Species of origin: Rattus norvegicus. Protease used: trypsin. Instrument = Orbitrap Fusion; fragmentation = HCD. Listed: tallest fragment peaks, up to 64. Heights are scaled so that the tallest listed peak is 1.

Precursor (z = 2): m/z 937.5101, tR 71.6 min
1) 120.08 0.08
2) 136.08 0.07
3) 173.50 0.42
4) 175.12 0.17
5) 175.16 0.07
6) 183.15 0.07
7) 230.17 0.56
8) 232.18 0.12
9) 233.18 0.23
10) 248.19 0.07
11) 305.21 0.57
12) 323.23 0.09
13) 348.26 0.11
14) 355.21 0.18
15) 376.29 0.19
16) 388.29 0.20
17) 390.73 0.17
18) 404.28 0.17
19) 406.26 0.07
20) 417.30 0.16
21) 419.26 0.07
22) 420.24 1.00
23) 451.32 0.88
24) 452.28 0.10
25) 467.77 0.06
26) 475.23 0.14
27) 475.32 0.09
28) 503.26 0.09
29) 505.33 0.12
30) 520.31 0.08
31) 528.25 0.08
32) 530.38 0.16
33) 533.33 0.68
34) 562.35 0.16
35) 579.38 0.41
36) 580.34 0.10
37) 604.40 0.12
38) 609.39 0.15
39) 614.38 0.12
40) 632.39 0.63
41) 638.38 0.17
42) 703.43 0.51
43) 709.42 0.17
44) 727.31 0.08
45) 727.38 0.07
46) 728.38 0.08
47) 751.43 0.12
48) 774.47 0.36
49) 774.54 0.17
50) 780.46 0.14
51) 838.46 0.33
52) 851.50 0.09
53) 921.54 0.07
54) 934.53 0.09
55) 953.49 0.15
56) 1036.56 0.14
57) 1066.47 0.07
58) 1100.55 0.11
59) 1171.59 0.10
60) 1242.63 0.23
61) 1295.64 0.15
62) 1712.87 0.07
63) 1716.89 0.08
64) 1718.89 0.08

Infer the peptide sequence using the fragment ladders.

The precursor at m/z 937.5101 with charge 2+ has a neutral mass of 1873.006 Da.

y ladder as read from the C-terminus, with water plus a proton (19.018) as the base:
y1 451.32: +432.30 = K(+304.21)
y2 579.38: +128.06 = Q
y4 751.43: +172.05 = a gap consistent with D + G
y5 838.46: +87.03 = S
y6 953.49: +115.03 = D
y7 1100.55: +147.06 = F
y8 1171.59: +71.04 = A
y9 1242.63: +71.04 = A
How far from the last y ion to MH+? 631.38 = a gap, left open

Reading from the N-terminal end, the b series starts at a proton (1.007):
b1 420.24: +419.23 = D with the terminal +304.21
b2 533.33: +113.09 = L/I
b3 632.39: +99.06 = V
b4 703.43: +71.04 = A
b5 774.47: +71.04 = A
b6 921.54: +147.07 = F
b7 1036.56: +115.02 = D
b 1295.64: +259.08 = a gap consistent with C(+57.02) + V, or M + Q
Final b -> MH+ less water: 560.36 = a gap consistent with K(+304.21) + Q

Combined: (+304.21)-DLVAAFDS<gap 172.05>QK(+304.21). These steps give only the mass of each gap. L = Leu or Ile.

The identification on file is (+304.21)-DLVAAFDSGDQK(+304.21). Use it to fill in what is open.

Gap 172.05 -> GD (172.048)
Peptide mass: 1873.008 Da (calculated).

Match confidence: 99%
Peak labels: 451.32 y1, 579.38 y2, 751.43 y4, 838.46 y5, 953.49 y6, 1100.55 y7, 1171.59 y8, 1242.63 y9, 420.24 b1, 533.33 b2, 632.39 b3, 703.43 b4, 774.47 b5, 921.54 b6, 1036.56 b7, 1295.64 b10, 562.35 y2-NH3, 614.38 b3-H2O, 505.33 a2, 604.40 a3, 120.08 F immonium, 305.21 intact tag
Another precursor seems to contribute: (+304.21)-GLYAAATVISSPSTEELSHDQGDR [z=3] - 175.12 y1, 475.23 y4, 475.32 b2, 638.38 b3, 709.42 b4, 727.31 y6, 780.46 b5, 851.50 b6